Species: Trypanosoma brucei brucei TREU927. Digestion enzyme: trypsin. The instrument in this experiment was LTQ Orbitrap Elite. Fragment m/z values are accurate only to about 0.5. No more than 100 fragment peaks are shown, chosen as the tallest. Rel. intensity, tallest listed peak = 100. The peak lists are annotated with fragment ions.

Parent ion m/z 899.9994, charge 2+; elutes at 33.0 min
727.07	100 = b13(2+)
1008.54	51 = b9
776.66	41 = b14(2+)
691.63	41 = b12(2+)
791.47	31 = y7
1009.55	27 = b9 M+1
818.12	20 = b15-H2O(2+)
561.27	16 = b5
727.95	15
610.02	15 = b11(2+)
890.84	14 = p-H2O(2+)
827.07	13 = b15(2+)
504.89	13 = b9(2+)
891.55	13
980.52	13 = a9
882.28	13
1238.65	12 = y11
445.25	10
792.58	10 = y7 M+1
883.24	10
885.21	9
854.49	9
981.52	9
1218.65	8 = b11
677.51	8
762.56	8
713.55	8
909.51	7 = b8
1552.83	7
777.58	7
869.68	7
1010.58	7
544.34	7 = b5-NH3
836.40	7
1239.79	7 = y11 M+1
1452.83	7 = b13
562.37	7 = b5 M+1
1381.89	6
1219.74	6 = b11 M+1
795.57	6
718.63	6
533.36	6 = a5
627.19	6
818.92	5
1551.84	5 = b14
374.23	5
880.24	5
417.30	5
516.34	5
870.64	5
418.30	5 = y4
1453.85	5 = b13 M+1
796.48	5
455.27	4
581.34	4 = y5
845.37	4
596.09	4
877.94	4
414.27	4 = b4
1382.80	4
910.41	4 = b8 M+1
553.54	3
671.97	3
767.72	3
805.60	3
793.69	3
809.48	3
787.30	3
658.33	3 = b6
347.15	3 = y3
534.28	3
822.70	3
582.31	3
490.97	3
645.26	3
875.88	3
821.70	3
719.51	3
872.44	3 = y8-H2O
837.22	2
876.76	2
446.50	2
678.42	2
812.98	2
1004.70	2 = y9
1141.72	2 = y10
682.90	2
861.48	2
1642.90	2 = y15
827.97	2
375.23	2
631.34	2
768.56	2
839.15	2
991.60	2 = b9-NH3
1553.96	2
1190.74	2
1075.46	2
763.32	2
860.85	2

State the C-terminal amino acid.
K (lysine).

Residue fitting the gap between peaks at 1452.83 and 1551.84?
Delta = 99.01; match: valine (V) (residue mass 99.07).

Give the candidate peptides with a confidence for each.
  RGSLFPHNVPLYAVTK | almost certain, 99%

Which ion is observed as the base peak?
Identity of m/z 727.07: b13(2+) - the first 13 residues (RGSLFPHNVPLYA), charge 2+.

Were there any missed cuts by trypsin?
1; cleavage was missed after R1.

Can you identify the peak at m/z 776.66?
Assignment for m/z 776.66: b14(2+), i.e. the first 14 residues (RGSLFPHNVPLYAV), charge 2+.